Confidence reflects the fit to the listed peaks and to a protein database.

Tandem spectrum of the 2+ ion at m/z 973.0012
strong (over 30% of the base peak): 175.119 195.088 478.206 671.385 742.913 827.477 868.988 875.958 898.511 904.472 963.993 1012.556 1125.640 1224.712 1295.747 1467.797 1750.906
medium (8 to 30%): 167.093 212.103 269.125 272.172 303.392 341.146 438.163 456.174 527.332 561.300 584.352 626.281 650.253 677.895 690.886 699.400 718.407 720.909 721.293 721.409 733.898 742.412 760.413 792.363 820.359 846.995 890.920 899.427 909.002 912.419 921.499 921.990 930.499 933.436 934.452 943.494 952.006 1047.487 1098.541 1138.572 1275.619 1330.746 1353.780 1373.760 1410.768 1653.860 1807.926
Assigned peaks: y1 175.119 | y5 527.332 | y6 584.352 | y7 671.385 | y9 827.477 | y10 898.511 | y11 1012.556 | y12 1125.640 | y13 1224.712 | y14 1295.747 | y15 1410.768 | y16 1467.797 | y18 1653.860 | y19 1750.906 | y19(2+) 875.958 | y20 1807.926 | y20(2+) 904.472 | b2 195.088 | b5 478.206 | b7 650.253 | b8 721.293 | b9 820.359 | b10 933.436 | b11 1047.487 | a2 167.093 | a9 792.363 | parent-H2O(2+) 963.993 | GPG internal 212.103 | GPGE internal 341.146 | PGEGD internal 456.174
Proposed peptide: HGPGEGDAVINAGVSGPGVVR [high]
Calculated monoisotopic mass: 1943.9813 Da
Precursor error: +3.3 ppm
Intensity explained: 61%
Backbone bonds with an ion: 15 of 20
Taxon: Methanococcus maripaludis
Observed mass: 1943.988 Da
Peptide ends: one end was not made by the enzyme
Order not shown by the fragments: G4-E5, G13-V14, P17-V20

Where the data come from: Biological source: Methanococcus maripaludis. The peptides come from proteins digested with trypsin. Measured on Q Exactive (HCD).